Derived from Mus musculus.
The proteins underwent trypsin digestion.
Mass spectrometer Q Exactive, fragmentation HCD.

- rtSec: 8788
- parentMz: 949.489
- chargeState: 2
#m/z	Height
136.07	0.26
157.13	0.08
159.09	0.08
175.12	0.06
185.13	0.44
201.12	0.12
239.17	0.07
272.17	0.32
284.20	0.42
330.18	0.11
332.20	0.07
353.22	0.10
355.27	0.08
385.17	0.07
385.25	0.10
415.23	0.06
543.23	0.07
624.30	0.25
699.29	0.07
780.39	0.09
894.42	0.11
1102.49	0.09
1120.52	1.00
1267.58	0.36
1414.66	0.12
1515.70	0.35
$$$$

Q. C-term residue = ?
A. Lysine, symbol K.

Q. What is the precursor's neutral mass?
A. From (m/z − 1.00728) × 2 we get 1896.963 Da.

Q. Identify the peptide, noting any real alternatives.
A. IAVVTFFPENGVSDFQK
Confidence: 99%

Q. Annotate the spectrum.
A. {"y5": 624.30, "y7": 780.39, "y8": 894.42, "y10": 1120.52, "y11": 1267.58, "y12": 1414.66, "y13": 1515.70, "b2": 185.13, "b3": 284.20, "a2": 157.13, "int(VT)": 201.12}

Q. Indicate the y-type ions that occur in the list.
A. y5, y7, y8, y10, y11, y12 and y13.

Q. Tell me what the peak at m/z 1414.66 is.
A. The ion y12 gives the peak at m/z 1414.66; it corresponds to the last 12 residues (FFPENGVSDFQK), charge 1+.

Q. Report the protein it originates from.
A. Threonine synthase-like 1 (Thnsl1, Q8BH55), residues 401 to 417.